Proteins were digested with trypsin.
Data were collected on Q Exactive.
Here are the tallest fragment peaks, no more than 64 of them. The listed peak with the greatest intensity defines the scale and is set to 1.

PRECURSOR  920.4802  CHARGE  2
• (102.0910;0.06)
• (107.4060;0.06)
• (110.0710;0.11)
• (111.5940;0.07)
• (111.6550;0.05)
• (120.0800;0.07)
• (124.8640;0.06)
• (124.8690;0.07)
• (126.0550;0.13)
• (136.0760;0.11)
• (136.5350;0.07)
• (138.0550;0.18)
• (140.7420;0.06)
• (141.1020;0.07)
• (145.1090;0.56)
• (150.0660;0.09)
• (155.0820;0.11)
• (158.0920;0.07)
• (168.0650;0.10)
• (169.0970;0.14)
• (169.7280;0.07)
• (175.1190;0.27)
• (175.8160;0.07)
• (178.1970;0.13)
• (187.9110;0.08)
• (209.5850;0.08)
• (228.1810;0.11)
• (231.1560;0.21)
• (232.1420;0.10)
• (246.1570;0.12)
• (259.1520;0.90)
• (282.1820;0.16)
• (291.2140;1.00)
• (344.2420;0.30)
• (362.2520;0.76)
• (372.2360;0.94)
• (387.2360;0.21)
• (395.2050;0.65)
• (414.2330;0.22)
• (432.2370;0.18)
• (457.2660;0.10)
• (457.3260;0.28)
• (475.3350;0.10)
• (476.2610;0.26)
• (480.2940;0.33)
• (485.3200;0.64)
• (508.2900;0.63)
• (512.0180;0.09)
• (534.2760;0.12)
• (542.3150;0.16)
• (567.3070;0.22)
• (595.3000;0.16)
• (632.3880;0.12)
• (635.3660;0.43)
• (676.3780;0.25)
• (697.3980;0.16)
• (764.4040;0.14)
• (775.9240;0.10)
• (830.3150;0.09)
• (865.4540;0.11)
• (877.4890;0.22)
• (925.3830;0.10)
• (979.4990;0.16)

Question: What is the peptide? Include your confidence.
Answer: (+144.10)-NLLFNDNTEC(+57.02)LAK(+144.10)
Reliability: very strong
Lower-ranked matches: none close

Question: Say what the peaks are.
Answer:
imm F	120.0800
tag ion	145.1090
a1	231.1560
b1	259.1520
y1	291.2140
a2	344.2420
y2	362.2520
b2	372.2360
a3	457.3260
y3	475.3350
b3	485.3200
b4	632.3880
y4	635.3660
y5	764.4040
y6	865.4540
y7	979.4990

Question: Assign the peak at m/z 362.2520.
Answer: m/z 362.2520 represents y2, namely the last 2 residues (AK), charge 1+.

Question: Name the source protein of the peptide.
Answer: Lactotransferrin (Ltf, P08071), residues 656 to 668.